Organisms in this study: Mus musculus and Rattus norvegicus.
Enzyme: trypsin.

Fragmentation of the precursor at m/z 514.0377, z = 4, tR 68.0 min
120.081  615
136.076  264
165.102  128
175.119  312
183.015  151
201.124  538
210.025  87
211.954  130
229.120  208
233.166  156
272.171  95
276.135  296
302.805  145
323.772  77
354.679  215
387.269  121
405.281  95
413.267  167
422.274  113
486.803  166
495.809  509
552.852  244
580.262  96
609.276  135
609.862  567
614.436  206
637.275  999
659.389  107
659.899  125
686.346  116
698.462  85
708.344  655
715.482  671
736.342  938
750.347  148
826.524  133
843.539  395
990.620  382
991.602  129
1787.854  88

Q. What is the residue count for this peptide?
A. Number of residues: 17.

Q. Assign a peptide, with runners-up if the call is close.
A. MRYEGVVDIFQTVKVLR 0.99

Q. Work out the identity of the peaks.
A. {"175.12": "y1", "387.27": "y3", "614.44": "y5", "715.48": "y6", "843.54": "y7", "422.27": "y7^2+", "990.62": "y8", "495.81": "y8^2+", "609.86": "y10^2+", "659.39": "y11^2+", "580.26": "b4", "637.28": "b5", "736.34": "b6", "698.46": "y6-17", "826.52": "y7-17", "413.27": "y7-18^2+", "486.80": "y8-18^2+", "201.12": "int(TV)", "229.12": "int(DI)", "276.14": "int(FQ)", "120.08": "immonium F", "136.08": "immonium Y"}

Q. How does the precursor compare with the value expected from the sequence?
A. The m/z calculates to 514.0370, so the error is +1.3 ppm.

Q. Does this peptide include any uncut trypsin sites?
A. 2, after R2 and K14.

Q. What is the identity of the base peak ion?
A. Ion: b5. m/z: 637.275. Corresponds to the first 5 residues (MRYEG), charge 1+.